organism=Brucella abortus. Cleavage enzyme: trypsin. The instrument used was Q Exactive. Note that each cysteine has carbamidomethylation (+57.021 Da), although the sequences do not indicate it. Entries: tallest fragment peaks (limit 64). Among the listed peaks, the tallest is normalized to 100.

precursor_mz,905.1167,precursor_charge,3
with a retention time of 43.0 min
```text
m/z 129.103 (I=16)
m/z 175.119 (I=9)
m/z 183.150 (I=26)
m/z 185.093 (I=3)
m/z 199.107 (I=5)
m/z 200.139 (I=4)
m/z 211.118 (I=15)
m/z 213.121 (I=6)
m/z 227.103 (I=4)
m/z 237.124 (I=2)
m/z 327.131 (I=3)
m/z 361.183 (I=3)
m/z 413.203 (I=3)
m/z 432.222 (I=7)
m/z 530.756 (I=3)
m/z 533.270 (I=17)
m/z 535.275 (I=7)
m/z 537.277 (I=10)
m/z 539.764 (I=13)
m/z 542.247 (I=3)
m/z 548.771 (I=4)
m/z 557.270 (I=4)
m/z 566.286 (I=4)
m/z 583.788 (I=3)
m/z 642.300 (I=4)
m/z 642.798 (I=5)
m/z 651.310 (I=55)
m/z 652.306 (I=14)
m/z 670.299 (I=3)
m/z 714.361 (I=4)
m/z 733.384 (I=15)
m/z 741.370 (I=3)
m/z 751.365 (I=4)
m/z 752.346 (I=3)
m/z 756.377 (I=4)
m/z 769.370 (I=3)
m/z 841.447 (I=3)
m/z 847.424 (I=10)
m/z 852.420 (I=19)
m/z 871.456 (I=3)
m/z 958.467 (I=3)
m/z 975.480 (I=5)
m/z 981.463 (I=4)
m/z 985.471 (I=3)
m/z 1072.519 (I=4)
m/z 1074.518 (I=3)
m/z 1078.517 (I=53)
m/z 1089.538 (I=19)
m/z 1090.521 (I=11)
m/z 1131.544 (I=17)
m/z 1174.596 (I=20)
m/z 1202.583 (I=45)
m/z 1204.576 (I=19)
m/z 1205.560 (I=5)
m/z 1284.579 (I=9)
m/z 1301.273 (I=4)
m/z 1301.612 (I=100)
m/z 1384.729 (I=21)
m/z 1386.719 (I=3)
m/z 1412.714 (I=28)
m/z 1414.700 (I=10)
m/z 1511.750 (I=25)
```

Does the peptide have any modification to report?
Modifications to report: none.

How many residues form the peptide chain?
Length: 26 residues.

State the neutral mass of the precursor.
2712.328 Da, from (m/z − 1.00728) × 3.

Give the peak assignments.
175.119  y1 +R
361.183  y3 +GE
432.222  y4 +A
533.270  y5 +T
733.384  y7 +SL
847.424  y8 +N
975.480  y9 +Q
1089.538  y10 +N
1204.576  y11 +D
1301.612  y12 +P
651.310  y12 2+
1414.700  y13 +I
1511.750  y14 +P
756.377  y14 2+
714.361  b6
1074.518  b10
1131.544  b11 +G
566.286  b11 2+
1202.583  b12 +A
1412.714  b14 +PI
958.467  y9-NH3
1072.519  y10-NH3
1284.579  y12-NH3
642.300  y12-H2O 2+
642.798  y12-NH3 2+
985.471  b9-H2O
557.270  b11-H2O 2+
1174.596  a12
1384.729  a14
327.131  int. PDN

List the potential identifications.
TDRPIMTTSAGAPIPDNQNSLTAGER
Certainty: very strong

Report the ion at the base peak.
m/z 1301.612 is y12: the last 12 residues (PDNQNSLTAGER), charge 1+.

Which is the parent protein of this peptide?
Catalase (katA, P0A327), residues 2 to 27.

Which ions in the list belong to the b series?
b6, b10, b11, b12 and b14.

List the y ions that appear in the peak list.
y1, y3, y4, y5, y7, y8, y9, y10, y11, y12, y13 and y14.